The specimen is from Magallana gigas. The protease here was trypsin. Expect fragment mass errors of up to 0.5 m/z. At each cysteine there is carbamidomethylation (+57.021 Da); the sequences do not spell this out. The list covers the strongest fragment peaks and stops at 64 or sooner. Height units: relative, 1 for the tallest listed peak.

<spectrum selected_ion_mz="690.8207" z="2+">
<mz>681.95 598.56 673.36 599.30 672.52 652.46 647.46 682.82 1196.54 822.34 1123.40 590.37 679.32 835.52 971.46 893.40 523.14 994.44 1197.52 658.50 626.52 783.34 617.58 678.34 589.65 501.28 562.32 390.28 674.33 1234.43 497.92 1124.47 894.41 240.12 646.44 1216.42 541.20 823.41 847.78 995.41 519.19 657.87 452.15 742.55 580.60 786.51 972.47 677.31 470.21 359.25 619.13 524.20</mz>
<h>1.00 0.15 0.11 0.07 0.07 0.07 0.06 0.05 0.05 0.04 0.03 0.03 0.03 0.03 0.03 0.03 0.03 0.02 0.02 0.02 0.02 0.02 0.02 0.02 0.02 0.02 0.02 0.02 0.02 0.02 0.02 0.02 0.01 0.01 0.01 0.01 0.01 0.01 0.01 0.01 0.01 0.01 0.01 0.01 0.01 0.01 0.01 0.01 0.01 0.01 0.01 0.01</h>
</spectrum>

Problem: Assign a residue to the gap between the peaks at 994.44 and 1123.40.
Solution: Gap of 128.96 observed, consistent with residue mass 129.04 for glutamate (E).

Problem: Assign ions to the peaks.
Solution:
* 590.37 = y5
* 822.34 = y7 +MT
* 893.40 = y8 +A
* 994.44 = y9 +T
* 1123.40 = y10 +E
* 626.52 = y11²⁺ +Q
* 673.36 = y6-H2O
* 681.95 = precursor-H2O²⁺
* 823.41 = y7 iso1
* 894.41 = y8 iso1
* 995.41 = y9 iso1
* 1124.47 = y10 iso1

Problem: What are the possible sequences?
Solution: EQETAMTAEKDK
Confidence: secure
Alternative assignments: n/a

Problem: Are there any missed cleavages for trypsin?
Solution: The enzyme failed to cut after K10, giving a count of 1.